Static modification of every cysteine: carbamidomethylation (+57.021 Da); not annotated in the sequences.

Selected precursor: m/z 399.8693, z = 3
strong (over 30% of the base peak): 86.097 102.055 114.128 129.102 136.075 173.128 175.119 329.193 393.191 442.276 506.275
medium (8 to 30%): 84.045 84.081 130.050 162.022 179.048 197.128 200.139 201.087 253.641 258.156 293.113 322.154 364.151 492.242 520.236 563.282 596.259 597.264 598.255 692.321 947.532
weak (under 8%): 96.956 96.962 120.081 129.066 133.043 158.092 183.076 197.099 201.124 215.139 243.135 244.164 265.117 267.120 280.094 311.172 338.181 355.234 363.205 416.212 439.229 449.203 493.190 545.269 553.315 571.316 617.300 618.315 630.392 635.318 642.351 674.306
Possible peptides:
1) AKYEAELAM[Oxidation]R (prob. 0.99)
Molecular formula: C51H84N14O17S; Calculated monoisotopic mass: 1196.5860 Da; Intensity explained: 64%; Backbone bonds with an ion: 8 of 9; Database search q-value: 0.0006; Source protein: Keratin, type I cuticular Ha2 (KRT32, Q14532); Taxon: Homo sapiens; Precursor neutral mass: 1196.586 Da
Assigned peaks:
84.045 immonium E-H2O
84.081 immonium K-NH3
86.097 immonium L/I
102.055 immonium E
136.075 immonium Y
158.092 y1-NH3
175.119 y1
197.099 y3²⁺
200.139 b2
253.641 y4²⁺
258.156 y2-CH4SO
322.154 y2
329.193 y3-CH4SO
363.205 b3
364.151 internal YEA
393.191 y3
442.276 y4-CH4SO
492.242 b4
493.190 internal YEAE
506.275 y4
545.269 b5-H2O
563.282 b5
571.316 y5-CH4SO
635.318 y5
692.321 b6

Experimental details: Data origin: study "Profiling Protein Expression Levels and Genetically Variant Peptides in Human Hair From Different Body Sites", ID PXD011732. The sample was sourced from Homo sapiens. The sample was digested using trypsin. The peptide ions were fragmented by HCD; the mass spectrometer was Q Exactive.